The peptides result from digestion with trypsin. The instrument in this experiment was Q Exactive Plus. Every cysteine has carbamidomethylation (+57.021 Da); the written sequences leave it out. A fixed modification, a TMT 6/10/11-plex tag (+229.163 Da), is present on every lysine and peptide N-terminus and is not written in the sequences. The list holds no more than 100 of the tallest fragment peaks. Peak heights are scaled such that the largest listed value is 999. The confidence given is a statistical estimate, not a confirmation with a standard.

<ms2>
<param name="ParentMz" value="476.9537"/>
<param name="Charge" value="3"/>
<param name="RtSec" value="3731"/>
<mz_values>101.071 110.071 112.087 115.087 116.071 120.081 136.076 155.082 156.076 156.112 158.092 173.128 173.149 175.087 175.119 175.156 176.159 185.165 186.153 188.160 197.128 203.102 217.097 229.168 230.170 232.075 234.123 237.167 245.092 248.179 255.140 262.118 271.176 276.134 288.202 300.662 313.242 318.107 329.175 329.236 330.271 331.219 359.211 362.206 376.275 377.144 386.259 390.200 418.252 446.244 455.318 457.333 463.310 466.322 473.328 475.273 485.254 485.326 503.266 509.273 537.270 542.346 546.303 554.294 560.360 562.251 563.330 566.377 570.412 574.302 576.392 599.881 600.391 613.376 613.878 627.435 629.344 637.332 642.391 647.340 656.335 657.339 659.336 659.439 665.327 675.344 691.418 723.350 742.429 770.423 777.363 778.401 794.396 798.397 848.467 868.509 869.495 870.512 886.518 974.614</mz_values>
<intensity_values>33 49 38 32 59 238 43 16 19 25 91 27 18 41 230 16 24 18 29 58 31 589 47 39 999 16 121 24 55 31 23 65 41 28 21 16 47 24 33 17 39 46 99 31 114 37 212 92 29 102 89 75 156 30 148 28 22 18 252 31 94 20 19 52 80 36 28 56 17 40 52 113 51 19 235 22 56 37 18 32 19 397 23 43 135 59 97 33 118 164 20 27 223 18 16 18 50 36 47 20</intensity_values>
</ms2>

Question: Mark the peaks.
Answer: cleaved tag (230.170) | y2 (203.102) | b5 (657.339) | b3 (503.266) | b8++ (613.878) | b6 (770.423) | a6 (742.429) | b2 (446.244) | b1 (359.211) | y3 (560.360) | a5 (629.344) | b7 (869.495) | a1 (331.219) | a2 (418.252) | a3 (475.273) | b3-H2O (485.254) | int. GLVK (627.435) | y3-H2O (542.346)

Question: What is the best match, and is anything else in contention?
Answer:
1. ESGPGLVKPS - confident, 99%

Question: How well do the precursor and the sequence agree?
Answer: m/z calculated: 476.9536. Resulting error: +0.2 ppm.

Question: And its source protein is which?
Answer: Ig mu chain C region (IGHM, A0A3Q2H908), residues 25 to 34; number of other genes with the same peptide: 5.